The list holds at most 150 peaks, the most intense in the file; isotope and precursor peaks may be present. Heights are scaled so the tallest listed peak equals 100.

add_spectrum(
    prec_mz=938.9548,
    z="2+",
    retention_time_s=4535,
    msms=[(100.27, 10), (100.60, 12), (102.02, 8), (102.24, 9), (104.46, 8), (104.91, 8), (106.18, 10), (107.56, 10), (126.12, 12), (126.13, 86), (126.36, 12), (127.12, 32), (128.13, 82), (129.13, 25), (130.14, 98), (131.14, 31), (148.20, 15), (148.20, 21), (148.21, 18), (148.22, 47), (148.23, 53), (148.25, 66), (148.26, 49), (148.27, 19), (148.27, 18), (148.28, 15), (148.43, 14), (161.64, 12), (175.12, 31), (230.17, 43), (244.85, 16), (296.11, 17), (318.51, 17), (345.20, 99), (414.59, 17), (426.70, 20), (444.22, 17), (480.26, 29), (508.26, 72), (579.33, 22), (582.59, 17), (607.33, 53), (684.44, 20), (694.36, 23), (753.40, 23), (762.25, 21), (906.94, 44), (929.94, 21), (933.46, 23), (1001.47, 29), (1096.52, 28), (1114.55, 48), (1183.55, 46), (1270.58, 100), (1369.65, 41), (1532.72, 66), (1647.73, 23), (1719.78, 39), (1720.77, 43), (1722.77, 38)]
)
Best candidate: [TMT6plex]-DYVSSYGIC[Carbamidomethyl]SVNQR, firm
Modified residues: a TMT 6/10/11-plex tag on the N-terminus and carbamidomethylation on C9; Theoretical neutral mass: 1875.8988 Da; Precursor mass error: -2.0 ppm; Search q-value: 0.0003; From protein: Acyltransferase (MOGAT3, A0ABI7W8V4); Position in protein: 158-171; Species: Felis catus
Peak assignments: 126.12 reporter, 126.13 reporter, 127.12 reporter, 128.13 reporter, 129.13 reporter, 130.14 reporter, 131.14 reporter, 175.12 y1, 230.17 whole tag, 345.20 b1, 480.26 a2, 508.26 b2, 579.33 a3, 607.33 b3, 694.36 b4, 929.94 parent-18^2, 933.46 y8, 1001.47 b7, 1096.52 y9, 1114.55 b8, 1183.55 y10, 1270.58 y11, 1369.65 y12, 1532.72 y13

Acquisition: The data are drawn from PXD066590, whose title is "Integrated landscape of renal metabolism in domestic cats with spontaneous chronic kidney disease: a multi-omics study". The sample is from Felis catus. Recorded for this sample: material: kidney cortex. The protease used was trypsin. MS/MS acquired on Orbitrap Fusion Lumos.